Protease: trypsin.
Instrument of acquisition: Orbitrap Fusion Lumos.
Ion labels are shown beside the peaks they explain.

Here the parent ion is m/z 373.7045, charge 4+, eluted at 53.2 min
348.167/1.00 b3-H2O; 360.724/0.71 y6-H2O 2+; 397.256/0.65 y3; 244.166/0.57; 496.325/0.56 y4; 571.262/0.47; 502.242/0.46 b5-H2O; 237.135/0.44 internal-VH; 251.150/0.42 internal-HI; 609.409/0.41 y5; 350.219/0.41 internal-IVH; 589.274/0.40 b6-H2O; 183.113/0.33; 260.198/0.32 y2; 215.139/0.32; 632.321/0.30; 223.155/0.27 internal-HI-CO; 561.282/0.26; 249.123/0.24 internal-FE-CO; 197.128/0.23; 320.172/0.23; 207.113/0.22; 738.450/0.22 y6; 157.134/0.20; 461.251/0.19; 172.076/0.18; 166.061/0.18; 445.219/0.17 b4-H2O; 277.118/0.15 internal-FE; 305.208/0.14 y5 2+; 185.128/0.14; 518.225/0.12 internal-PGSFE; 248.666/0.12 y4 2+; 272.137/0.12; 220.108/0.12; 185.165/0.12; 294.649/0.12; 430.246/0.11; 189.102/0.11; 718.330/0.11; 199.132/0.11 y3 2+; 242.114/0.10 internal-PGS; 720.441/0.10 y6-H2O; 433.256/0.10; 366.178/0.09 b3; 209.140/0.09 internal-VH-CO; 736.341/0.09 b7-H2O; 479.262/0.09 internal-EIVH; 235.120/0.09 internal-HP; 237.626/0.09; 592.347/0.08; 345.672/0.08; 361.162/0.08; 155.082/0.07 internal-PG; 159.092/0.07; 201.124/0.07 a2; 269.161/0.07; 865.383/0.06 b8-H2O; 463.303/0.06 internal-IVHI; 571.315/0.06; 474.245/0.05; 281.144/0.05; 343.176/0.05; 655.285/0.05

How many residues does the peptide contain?
Residues: 13.

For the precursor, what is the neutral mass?
1490.789 Da, obtained as 4 × (m/z − 1.00728).

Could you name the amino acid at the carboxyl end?
K (lysine).

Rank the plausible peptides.
EVHPGSFEIVHIK - 99%